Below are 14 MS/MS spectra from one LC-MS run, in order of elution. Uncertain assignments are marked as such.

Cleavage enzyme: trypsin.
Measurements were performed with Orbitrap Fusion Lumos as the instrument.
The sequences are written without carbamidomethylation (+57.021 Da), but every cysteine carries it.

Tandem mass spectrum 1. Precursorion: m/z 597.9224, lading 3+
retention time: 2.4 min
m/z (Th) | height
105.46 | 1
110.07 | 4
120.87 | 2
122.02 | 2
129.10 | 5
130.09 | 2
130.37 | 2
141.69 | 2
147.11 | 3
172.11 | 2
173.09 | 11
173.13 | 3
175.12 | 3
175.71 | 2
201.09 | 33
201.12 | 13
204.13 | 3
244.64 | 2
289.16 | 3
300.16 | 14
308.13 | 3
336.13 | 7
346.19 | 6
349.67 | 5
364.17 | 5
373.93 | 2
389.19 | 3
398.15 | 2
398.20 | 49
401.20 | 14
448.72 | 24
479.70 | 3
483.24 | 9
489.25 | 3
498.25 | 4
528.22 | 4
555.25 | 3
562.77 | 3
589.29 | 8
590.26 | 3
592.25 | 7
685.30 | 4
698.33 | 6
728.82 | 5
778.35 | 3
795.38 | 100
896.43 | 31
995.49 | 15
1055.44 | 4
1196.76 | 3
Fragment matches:
m/z 147.11: y1
m/z 204.13: y2
m/z 364.17: y3
m/z 590.26: y5
m/z 479.70: y8^2+
m/z 1055.44: y9
m/z 528.22: y9^2+
m/z 685.30: y12^2+
m/z 728.82: y13^2+
m/z 336.13: b3
m/z 129.10: y1-18
m/z 130.09: y1-17
m/z 308.13: a3
m/z 592.25: precursor-17^3+
m/z 110.07: H immonium
Best candidate: [-17.0265]-QSHSGEKPHACPECGK
Match confidence: good
Mods: cyclisation to pyroglutamate on the N-terminus
Bonds covered: 8 of 15
Further peaks fit a co-eluting peptide: AEVTPSQHGNR [z=2] - y1 175.12, b2 201.09, y2 289.16, b3 300.16, y3 346.19, b4 401.20, y4 483.24, b5 498.25, y6 698.33, y7 795.38, y8 896.43

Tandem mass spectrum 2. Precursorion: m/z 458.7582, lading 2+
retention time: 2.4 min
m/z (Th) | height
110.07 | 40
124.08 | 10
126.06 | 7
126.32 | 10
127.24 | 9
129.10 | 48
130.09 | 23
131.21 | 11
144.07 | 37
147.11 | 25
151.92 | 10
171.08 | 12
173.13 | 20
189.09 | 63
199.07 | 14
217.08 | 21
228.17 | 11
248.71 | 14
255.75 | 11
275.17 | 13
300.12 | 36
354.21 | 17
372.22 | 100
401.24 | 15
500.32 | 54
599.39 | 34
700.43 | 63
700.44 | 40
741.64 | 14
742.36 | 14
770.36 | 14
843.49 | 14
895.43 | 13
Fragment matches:
m/z 147.11: y1
m/z 275.17: y3
m/z 372.22: y4
m/z 500.32: y5
m/z 599.39: y6
m/z 700.44: y7
m/z 401.24: y8^2+
m/z 217.08: b2
m/z 129.10: y1-18
m/z 130.09: y1-17
m/z 354.21: y4-18
m/z 199.07: b2-18
m/z 300.12: b3-18
m/z 189.09: a2
m/z 228.17: internal VK
Best candidate: DTTVKPGAK
Match confidence: firm
Mods: none
Bonds covered: 7 of 8

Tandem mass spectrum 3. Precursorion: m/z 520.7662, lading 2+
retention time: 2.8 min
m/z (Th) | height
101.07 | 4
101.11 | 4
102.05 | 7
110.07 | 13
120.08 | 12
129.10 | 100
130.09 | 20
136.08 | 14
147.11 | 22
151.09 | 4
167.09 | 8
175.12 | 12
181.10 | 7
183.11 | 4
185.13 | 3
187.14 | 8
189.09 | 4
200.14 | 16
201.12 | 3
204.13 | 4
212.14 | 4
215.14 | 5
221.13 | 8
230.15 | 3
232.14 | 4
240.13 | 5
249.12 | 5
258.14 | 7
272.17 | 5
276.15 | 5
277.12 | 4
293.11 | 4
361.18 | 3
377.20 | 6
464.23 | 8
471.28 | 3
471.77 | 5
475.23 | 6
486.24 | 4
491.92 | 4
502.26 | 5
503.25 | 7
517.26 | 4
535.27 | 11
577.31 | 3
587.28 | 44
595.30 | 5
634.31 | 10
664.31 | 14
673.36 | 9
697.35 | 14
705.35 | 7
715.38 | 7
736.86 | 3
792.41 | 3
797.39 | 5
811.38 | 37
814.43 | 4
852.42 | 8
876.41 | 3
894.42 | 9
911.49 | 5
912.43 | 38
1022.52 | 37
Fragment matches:
m/z 147.11: y1
m/z 276.15: y2
m/z 377.20: y3
m/z 464.23: y4
m/z 535.27: y5
m/z 664.31: y6
m/z 811.38: y7
m/z 912.43: y8
m/z 230.15: b2
m/z 894.42: b8
m/z 129.10: y1-18
m/z 130.09: y1-17
m/z 258.14: y2-18
m/z 517.26: y5-18
m/z 212.14: b2-18
m/z 876.41: b8-18
m/z 101.11: a1
m/z 102.05: E immonium
m/z 120.08: F immonium
Best candidate: KTFEASTEK
Match confidence: firm
Mods: none
Bonds covered: 8 of 8

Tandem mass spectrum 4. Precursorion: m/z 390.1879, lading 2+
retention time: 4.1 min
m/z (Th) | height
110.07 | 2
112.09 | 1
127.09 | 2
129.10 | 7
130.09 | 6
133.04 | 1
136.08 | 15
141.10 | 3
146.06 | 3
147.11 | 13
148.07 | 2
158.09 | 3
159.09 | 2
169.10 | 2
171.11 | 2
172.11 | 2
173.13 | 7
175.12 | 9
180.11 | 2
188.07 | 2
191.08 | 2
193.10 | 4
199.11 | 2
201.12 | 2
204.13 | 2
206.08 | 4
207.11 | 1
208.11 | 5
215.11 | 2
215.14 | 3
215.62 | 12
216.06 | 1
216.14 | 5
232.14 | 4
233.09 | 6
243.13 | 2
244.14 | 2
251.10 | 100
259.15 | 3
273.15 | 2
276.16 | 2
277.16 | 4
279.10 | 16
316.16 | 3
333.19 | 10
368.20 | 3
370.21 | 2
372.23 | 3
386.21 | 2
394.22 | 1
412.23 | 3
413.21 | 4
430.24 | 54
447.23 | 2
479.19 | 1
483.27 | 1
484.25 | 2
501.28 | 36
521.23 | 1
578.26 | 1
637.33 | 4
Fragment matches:
m/z 175.12: y1
m/z 232.14: y2
m/z 333.19: y3
m/z 430.24: y4
m/z 215.62: y4^2+
m/z 501.28: y5
m/z 279.10: b2
m/z 158.09: y1-17
m/z 215.11: y2-17
m/z 316.16: y3-17
m/z 412.23: y4-18
m/z 413.21: y4-17
m/z 207.11: y4-17^2+
m/z 483.27: y5-18
m/z 484.25: y5-17
m/z 251.10: a2
m/z 141.10: internal AP-28
m/z 169.10: internal AP
m/z 171.11: internal PT-28
m/z 199.11: internal PT
m/z 112.09: R-17 immonium
m/z 136.08: Y immonium
Best candidate: DYAPTGR
Match confidence: firm
Mods: none
Bonds covered: 5 of 6

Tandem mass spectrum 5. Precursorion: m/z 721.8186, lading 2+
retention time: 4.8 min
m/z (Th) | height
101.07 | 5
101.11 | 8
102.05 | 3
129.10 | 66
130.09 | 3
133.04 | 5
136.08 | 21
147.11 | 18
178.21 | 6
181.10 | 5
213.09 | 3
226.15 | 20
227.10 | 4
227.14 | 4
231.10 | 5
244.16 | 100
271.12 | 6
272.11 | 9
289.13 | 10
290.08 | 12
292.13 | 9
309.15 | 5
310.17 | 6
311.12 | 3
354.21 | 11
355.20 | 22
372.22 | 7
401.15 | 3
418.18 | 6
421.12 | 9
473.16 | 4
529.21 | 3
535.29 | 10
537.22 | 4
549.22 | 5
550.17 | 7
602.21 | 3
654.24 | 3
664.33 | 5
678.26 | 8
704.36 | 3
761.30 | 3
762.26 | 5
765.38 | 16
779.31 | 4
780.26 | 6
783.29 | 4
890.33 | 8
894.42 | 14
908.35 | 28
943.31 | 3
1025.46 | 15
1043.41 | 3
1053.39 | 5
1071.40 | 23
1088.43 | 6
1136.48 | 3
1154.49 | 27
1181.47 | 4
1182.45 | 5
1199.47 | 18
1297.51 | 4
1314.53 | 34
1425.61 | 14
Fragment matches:
m/z 147.11: y1
m/z 244.16: y2
m/z 372.22: y3
m/z 535.29: y4
m/z 664.33: y5
m/z 765.38: y6
m/z 894.42: y7
m/z 1025.46: y8
m/z 1154.49: y9
m/z 1314.53: y10
m/z 289.13: b2
m/z 418.18: b3
m/z 549.22: b4
m/z 678.26: b5
m/z 779.31: b6
m/z 908.35: b7
m/z 1071.40: b8
m/z 1199.47: b9
m/z 129.10: y1-18
m/z 130.09: y1-17
m/z 226.15: y2-18
m/z 227.14: y2-17
m/z 354.21: y3-18
m/z 355.20: y3-17
m/z 1297.51: y10-17
m/z 271.12: b2-18
m/z 272.11: b2-17
m/z 401.15: b3-17
m/z 761.30: b6-18
m/z 890.33: b7-18
m/z 1053.39: b8-18
m/z 1181.47: b9-18
m/z 1182.45: b9-17
m/z 101.11: a1
m/z 1043.41: a8
m/z 213.09: internal ET-18
m/z 231.10: internal ET
m/z 290.08: internal CE
m/z 292.13: internal YQ
m/z 421.12: internal CEM
m/z 550.17: internal CEME
m/z 101.07: Q immonium
m/z 102.05: E immonium
m/z 133.04: C(cam) immonium
m/z 136.08: Y immonium
Best candidate: KCEMETEYQPK
Match confidence: firm
Mods: only the fixed ones
Bonds covered: 10 of 10

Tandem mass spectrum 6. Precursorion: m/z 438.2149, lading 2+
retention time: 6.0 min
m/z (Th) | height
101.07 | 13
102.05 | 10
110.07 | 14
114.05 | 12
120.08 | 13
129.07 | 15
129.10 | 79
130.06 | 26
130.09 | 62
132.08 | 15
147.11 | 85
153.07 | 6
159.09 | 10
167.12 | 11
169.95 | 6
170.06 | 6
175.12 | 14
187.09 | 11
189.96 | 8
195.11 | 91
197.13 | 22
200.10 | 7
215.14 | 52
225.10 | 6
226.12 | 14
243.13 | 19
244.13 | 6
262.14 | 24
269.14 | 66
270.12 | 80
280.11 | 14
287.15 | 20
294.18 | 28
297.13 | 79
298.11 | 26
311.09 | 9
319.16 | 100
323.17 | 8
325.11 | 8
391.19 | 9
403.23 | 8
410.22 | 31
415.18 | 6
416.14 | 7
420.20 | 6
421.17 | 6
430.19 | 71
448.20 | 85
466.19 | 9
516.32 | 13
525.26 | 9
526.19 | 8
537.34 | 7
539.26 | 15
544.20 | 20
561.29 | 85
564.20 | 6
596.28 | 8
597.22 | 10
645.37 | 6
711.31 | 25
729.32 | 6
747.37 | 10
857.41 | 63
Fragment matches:
m/z 147.11: y1
m/z 262.14: y2
m/z 319.16: y3
m/z 448.20: y4
m/z 561.29: y5
m/z 747.37: y6
m/z 729.32: b6
m/z 129.10: y1-18
m/z 130.09: y1-17
m/z 244.13: y2-18
m/z 430.19: y4-18
m/z 297.13: b2-18
m/z 298.11: b2-17
m/z 410.22: b3-18
m/z 539.26: b4-18
m/z 596.28: b5-18
m/z 711.31: b6-18
m/z 101.07: a1
m/z 287.15: a2
m/z 215.14: internal IE-28
m/z 243.13: internal IE
m/z 415.18: internal IEGD
m/z 102.05: E immonium
m/z 159.09: W immonium
Best candidate: QWIEGDK
Match confidence: firm
Mods: none
Bonds covered: 6 of 6

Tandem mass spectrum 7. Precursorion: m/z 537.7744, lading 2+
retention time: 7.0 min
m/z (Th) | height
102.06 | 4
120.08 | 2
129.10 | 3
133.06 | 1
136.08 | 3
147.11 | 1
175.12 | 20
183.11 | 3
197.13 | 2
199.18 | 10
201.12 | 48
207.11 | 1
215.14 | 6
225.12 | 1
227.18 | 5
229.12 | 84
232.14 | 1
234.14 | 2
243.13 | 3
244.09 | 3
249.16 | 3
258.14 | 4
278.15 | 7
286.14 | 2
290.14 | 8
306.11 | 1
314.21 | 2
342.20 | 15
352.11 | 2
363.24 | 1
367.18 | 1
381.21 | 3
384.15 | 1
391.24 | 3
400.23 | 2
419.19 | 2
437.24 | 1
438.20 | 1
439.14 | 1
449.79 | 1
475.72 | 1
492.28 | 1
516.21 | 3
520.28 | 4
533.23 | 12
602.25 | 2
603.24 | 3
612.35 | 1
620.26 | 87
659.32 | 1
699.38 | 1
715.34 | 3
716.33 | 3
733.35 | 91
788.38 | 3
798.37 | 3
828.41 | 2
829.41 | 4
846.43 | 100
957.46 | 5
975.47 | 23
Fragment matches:
m/z 175.12: y1
m/z 290.14: y2
m/z 419.19: y3
m/z 533.23: y4
m/z 620.26: y5
m/z 733.35: y6
m/z 367.18: y6^2+
m/z 846.43: y7
m/z 975.47: y8
m/z 229.12: b2
m/z 342.20: b3
m/z 516.21: y4-17
m/z 602.25: y5-18
m/z 603.24: y5-17
m/z 715.34: y6-18
m/z 957.46: y8-18
m/z 201.12: a2
m/z 314.21: a3
m/z 199.18: internal IL-28
m/z 215.14: internal EI-28
m/z 225.12: internal EI-18
m/z 227.18: internal IL
m/z 243.13: internal EI
m/z 244.09: internal NE
m/z 102.06: E immonium
Best candidate: VEILSNEDR
Match confidence: firm
Mods: none
Bonds covered: 8 of 8

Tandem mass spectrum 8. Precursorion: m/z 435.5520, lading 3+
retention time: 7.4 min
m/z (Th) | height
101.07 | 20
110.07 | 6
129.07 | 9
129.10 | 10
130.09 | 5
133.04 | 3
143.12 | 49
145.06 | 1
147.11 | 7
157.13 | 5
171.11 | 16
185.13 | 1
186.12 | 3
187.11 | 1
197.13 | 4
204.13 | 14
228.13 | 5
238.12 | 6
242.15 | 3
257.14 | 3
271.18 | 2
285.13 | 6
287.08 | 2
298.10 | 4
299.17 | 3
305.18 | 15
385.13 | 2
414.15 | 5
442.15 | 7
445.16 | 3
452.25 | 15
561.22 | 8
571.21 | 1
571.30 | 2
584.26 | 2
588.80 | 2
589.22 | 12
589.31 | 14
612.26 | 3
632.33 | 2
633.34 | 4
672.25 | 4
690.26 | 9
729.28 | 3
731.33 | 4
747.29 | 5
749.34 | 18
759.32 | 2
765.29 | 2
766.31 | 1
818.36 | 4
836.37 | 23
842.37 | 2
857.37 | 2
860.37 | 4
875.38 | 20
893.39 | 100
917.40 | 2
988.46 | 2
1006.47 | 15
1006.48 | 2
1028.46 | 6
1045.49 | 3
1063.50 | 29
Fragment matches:
m/z 147.11: y1
m/z 204.13: y2
m/z 305.18: y3
m/z 452.25: y4
m/z 589.31: y5
m/z 749.34: y6
m/z 836.37: y7
m/z 893.39: y8
m/z 1006.47: y9
m/z 1063.50: y10
m/z 588.80: y11^2+
m/z 129.07: b2
m/z 242.15: b3
m/z 299.17: b4
m/z 129.10: y1-18
m/z 130.09: y1-17
m/z 186.12: y2-18
m/z 187.11: y2-17
m/z 571.30: y5-18
m/z 731.33: y6-18
m/z 818.36: y7-18
m/z 875.38: y8-18
m/z 988.46: y9-18
m/z 1045.49: y10-18
m/z 101.07: a2
m/z 271.18: a4
m/z 143.12: internal LG-28
m/z 145.06: internal GS
m/z 157.13: internal AL-28
m/z 171.11: internal LG
m/z 185.13: internal AL
m/z 228.13: internal GLG
m/z 257.14: internal HF-28
m/z 285.13: internal HF
m/z 298.10: internal CH
m/z 385.13: internal SCH
m/z 442.15: internal GSCH
m/z 445.16: internal CHF
m/z 110.07: H immonium
m/z 133.04: C(cam) immonium
Best candidate: GALGLGSCHFTGK
Match confidence: firm
Mods: only the fixed ones
Bonds covered: 11 of 12

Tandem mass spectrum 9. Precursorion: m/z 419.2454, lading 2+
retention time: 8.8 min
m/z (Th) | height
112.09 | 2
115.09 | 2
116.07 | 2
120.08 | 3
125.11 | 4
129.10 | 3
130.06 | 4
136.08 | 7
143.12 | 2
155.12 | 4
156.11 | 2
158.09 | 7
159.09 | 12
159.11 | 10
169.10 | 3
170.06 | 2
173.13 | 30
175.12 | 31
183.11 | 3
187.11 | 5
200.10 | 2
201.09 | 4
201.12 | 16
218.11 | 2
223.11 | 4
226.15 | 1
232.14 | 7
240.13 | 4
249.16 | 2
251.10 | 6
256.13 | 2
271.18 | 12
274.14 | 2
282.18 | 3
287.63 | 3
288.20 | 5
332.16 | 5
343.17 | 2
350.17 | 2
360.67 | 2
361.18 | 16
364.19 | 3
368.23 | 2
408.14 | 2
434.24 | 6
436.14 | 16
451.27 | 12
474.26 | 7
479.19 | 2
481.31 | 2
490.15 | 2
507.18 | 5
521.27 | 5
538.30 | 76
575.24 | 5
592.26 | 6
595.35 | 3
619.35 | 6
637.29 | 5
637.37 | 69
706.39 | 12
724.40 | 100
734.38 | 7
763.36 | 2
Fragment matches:
m/z 175.12: y1
m/z 288.20: y2
m/z 451.27: y3
m/z 538.30: y4
m/z 637.37: y5
m/z 724.40: y6
m/z 201.12: b2
m/z 158.09: y1-17
m/z 271.18: y2-17
m/z 434.24: y3-17
m/z 521.27: y4-17
m/z 619.35: y5-18
m/z 706.39: y6-18
m/z 183.11: b2-18
m/z 282.18: b3-18
m/z 173.13: a2
m/z 159.11: internal SV-28
m/z 169.10: internal SV-18
m/z 187.11: internal SV
m/z 223.11: internal SY-28
m/z 251.10: internal SY
m/z 256.13: internal SVS-18
m/z 274.14: internal SVS
m/z 332.16: internal VSY-18
m/z 350.17: internal VSY
m/z 364.19: internal SYL
m/z 112.09: R-17 immonium
m/z 136.08: Y immonium
Best candidate: LSVSYLR
Match confidence: firm
Mods: none
Bonds covered: 6 of 6
Further peaks fit a co-eluting peptide: KPAAINWIEGR [z=3] - b2 226.15, y2 232.14, y3 361.18, b4 368.23, b5 481.31, b6 595.35

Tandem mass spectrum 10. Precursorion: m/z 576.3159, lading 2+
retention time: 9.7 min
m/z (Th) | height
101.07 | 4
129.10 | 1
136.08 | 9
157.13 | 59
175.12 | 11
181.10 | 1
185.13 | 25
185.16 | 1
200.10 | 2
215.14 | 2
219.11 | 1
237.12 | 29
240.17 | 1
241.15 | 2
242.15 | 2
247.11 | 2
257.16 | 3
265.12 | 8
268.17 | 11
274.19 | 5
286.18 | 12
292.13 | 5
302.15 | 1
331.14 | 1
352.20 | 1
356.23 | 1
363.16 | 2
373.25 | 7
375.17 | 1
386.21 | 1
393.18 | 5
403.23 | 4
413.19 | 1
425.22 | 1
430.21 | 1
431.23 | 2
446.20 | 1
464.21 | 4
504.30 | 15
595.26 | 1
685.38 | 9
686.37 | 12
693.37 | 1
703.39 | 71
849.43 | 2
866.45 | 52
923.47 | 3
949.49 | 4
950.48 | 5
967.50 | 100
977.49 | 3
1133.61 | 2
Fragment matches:
m/z 175.12: y1
m/z 274.19: y2
m/z 373.25: y3
m/z 504.30: y4
m/z 703.39: y6
m/z 352.20: y6^2+
m/z 866.45: y7
m/z 967.50: y8
m/z 185.13: b2
m/z 286.18: b3
m/z 257.16: y2-17
m/z 356.23: y3-17
m/z 686.37: y6-17
m/z 849.43: y7-17
m/z 425.22: y7-17^2+
m/z 949.49: y8-18
m/z 950.48: y8-17
m/z 268.17: b3-18
m/z 431.23: b4-18
m/z 157.13: a2
m/z 200.10: internal QA
m/z 215.14: internal IT
m/z 237.12: internal TY-28
m/z 247.11: internal TY-18
m/z 265.12: internal TY
m/z 292.13: internal YQ
m/z 302.15: internal AMV
m/z 331.14: internal QAM
m/z 363.16: internal YQA
m/z 375.17: internal TYQ-18
m/z 393.18: internal TYQ
m/z 430.21: internal QAMV
m/z 464.21: internal TYQA
m/z 101.07: Q immonium
m/z 136.08: Y immonium
Best candidate: AITYQAMVVR
Match confidence: firm
Mods: none
Bonds covered: 7 of 9

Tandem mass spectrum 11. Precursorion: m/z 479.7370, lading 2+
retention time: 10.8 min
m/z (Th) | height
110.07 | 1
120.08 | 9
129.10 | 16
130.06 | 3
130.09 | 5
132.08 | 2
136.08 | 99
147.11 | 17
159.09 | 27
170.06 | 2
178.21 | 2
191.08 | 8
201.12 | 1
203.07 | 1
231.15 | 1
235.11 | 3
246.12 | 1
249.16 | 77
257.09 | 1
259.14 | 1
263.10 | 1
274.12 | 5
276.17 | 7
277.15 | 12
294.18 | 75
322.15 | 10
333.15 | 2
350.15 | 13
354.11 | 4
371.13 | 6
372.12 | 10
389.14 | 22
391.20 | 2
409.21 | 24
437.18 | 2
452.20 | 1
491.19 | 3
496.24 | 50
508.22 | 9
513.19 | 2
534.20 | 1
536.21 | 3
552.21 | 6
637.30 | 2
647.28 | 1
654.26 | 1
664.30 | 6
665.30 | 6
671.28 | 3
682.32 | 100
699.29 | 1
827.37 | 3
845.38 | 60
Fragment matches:
m/z 147.11: y1
m/z 294.18: y2
m/z 409.21: y3
m/z 496.24: y4
m/z 682.32: y5
m/z 845.38: y6
m/z 277.15: b2
m/z 665.30: b5
m/z 129.10: y1-18
m/z 130.09: y1-17
m/z 276.17: y2-18
m/z 391.20: y3-18
m/z 664.30: y5-18
m/z 333.15: y5-17^2+
m/z 827.37: y6-18
m/z 259.14: b2-18
m/z 647.28: b5-18
m/z 249.16: a2
m/z 637.30: a5
m/z 203.07: internal SD
m/z 235.11: internal DF-28
m/z 246.12: internal WS-28
m/z 263.10: internal DF
m/z 274.12: internal WS
m/z 322.15: internal YW-28
m/z 350.15: internal YW
m/z 371.13: internal WSD-18
m/z 389.14: internal WSD
m/z 437.18: internal YWS
m/z 536.21: internal WSDF
m/z 552.21: internal YWSD
m/z 120.08: F immonium
m/z 136.08: Y immonium
m/z 159.09: W immonium
Best candidate: IYWSDFK
Match confidence: firm
Mods: none
Bonds covered: 6 of 6

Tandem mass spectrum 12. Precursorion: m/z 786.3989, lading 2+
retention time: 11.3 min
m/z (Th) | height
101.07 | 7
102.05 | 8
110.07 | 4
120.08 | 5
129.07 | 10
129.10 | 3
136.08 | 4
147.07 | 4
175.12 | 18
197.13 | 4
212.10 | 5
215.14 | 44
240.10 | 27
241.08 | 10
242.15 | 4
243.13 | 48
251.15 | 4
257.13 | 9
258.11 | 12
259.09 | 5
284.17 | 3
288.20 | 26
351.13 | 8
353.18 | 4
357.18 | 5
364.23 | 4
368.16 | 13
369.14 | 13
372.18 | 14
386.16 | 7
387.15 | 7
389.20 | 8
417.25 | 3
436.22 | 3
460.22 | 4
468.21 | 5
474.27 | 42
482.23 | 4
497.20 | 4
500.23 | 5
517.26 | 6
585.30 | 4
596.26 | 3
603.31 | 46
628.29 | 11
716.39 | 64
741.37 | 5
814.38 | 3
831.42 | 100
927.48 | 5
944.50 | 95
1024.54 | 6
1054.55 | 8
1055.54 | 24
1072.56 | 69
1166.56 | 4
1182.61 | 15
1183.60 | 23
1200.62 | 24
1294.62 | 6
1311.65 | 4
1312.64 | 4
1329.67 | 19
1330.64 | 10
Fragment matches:
m/z 175.12: y1
m/z 288.20: y2
m/z 417.25: y3
m/z 474.27: y4
m/z 603.31: y5
m/z 716.39: y6
m/z 831.42: y7
m/z 944.50: y8
m/z 1072.56: y9
m/z 1200.62: y10
m/z 1329.67: y11
m/z 243.13: b2
m/z 372.18: b3
m/z 500.23: b4
m/z 628.29: b5
m/z 585.30: y5-18
m/z 927.48: y8-17
m/z 1054.55: y9-18
m/z 1055.54: y9-17
m/z 1182.61: y10-18
m/z 1183.60: y10-17
m/z 1311.65: y11-18
m/z 1312.64: y11-17
m/z 482.23: b4-18
m/z 215.14: a2
m/z 240.10: internal EQ-18
m/z 241.08: internal EE-18
m/z 242.15: internal QL
m/z 257.13: internal QQ
m/z 258.11: internal EQ
m/z 259.09: internal EE
m/z 357.18: internal QLD
m/z 368.16: internal EQQ-18
m/z 369.14: internal EEQ-18
m/z 386.16: internal EQQ
m/z 387.15: internal EEQ
m/z 101.07: Q immonium
m/z 102.05: E immonium
Best candidate: LEEQQLDIEGELR
Match confidence: tentative
Not ruled out: LEEQQLDLEGELR (tentative)

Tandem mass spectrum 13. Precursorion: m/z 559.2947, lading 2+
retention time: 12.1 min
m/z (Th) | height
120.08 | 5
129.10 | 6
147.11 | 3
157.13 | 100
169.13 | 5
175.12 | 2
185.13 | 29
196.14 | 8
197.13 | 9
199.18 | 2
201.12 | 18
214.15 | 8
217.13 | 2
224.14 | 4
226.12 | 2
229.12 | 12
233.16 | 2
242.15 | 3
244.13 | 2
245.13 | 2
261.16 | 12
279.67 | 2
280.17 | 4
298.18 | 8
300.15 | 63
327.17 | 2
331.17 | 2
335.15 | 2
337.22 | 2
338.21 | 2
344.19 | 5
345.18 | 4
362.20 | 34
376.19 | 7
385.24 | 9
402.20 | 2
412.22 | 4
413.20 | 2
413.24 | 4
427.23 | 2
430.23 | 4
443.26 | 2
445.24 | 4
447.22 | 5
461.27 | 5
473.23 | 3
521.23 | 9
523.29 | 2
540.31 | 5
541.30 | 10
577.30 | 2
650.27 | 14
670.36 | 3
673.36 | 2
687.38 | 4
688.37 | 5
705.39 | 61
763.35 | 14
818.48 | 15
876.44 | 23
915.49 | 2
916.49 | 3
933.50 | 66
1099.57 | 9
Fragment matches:
m/z 175.12: y1
m/z 335.15: y2
m/z 521.23: y3
m/z 650.27: y4
m/z 763.35: y5
m/z 876.44: y6
m/z 242.15: b2
m/z 224.14: b2-18
m/z 337.22: b3-18
m/z 338.21: b3-17
m/z 214.15: a2
Best candidate: QILLEWCR
Match confidence: good
Mods: only the fixed ones
Bonds covered: 6 of 7

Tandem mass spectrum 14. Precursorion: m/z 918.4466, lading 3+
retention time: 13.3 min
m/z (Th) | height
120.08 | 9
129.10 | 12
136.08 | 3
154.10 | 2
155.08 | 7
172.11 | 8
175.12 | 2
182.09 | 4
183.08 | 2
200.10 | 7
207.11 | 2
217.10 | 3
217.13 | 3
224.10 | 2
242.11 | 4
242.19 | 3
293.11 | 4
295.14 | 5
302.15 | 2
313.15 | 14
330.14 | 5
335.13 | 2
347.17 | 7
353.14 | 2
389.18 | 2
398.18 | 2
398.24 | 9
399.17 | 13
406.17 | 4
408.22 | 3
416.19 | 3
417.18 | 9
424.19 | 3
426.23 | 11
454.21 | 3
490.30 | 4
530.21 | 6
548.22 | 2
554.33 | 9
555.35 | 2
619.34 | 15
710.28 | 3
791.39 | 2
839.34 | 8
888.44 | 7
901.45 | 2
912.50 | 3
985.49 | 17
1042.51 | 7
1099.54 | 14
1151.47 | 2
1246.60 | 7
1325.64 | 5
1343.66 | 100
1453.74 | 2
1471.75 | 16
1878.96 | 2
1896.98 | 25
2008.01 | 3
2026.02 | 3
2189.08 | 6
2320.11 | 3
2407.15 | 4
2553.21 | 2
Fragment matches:
m/z 175.12: y1
m/z 490.30: y4
m/z 619.34: y5
m/z 791.39: y7
m/z 888.44: y8
m/z 985.49: y9
m/z 1042.51: y10
m/z 1099.54: y11
m/z 1246.60: y12
m/z 1343.66: y13
m/z 1471.75: y14
m/z 1896.98: y19
m/z 2026.02: y20
m/z 2189.08: y21
m/z 2320.11: y22
m/z 2407.15: y23
m/z 200.10: b2
m/z 347.17: b3
m/z 1325.64: y13-18
m/z 1453.74: y14-18
m/z 1878.96: y19-18
m/z 2008.01: y20-18
m/z 182.09: b2-18
m/z 183.08: b2-17
m/z 330.14: b3-17
m/z 416.19: b4-18
m/z 417.18: b4-17
m/z 548.22: b5-17
m/z 839.34: b7-18
m/z 172.11: a2
m/z 155.08: internal PG
m/z 224.10: internal PGS-18
m/z 242.11: internal PGS
m/z 242.19: internal LK
m/z 293.11: internal YE
m/z 302.15: internal PFG
m/z 313.15: internal PGSA
m/z 426.23: internal PGSAL
m/z 554.33: internal PGSALK
m/z 120.08: F immonium
m/z 136.08: Y immonium
Best candidate: QAFSMYEPGSALKPFGGPPGDELTTR
Match confidence: firm
Mods: none
Bonds covered: 17 of 25